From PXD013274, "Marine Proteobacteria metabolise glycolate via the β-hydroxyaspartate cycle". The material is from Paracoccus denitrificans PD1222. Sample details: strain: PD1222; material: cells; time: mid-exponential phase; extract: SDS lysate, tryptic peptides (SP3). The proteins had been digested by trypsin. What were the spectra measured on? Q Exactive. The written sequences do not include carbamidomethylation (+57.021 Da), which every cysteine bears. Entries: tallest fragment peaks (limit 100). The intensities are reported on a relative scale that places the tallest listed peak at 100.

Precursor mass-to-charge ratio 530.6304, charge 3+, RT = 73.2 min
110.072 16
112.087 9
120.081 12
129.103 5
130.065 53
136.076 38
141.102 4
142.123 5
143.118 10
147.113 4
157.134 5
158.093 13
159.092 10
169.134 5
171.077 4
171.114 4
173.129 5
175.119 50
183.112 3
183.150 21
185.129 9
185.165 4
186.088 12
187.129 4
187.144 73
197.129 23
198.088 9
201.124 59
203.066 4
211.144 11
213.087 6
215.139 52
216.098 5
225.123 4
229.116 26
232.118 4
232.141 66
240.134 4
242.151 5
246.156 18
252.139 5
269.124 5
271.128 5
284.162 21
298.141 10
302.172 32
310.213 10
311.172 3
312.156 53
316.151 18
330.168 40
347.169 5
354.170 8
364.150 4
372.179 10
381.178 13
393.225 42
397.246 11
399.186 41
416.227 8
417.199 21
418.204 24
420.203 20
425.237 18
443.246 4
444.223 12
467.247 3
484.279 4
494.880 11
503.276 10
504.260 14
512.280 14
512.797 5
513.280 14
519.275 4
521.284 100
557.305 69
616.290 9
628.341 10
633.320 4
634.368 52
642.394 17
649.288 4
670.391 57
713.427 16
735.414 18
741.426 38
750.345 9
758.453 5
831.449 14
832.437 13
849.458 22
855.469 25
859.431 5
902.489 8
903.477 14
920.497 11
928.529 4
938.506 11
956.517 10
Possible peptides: {"ARDTLLANTLQFAR": "99%"}
PTMs: none | Mass error: +0.5 ppm | Intensity explained: 46% | Bond coverage: 10 of 13 | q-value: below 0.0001 | From protein: Uncharacterized protein (Pden_0910, A1B0H7) | Organism: Paracoccus denitrificans | Measured neutral mass: 1588.869 Da | Order not shown by the fragments: A1-T4
Labelled peaks:
imm R-17 112.087
imm F 120.081
y1-17 158.093
y1 175.119
y2 246.156
internal-DTL-18 312.156
internal-DTL 330.168
internal-QFA 347.169
y3 393.225
y7-18^2+ 416.227
y7^2+ 425.237
b4 444.223
y4-18 503.276
y4-17 504.260
y4 521.284
b5 557.305
y5 634.368
a6 642.394
b6 670.391
a7 713.427
y6 735.414
b7 741.426
y7-18 831.449
y7-17 832.437
y7 849.458
b8 855.469
y8-18 902.489
y8-17 903.477
y8 920.497
b9-18 938.506
b9 956.517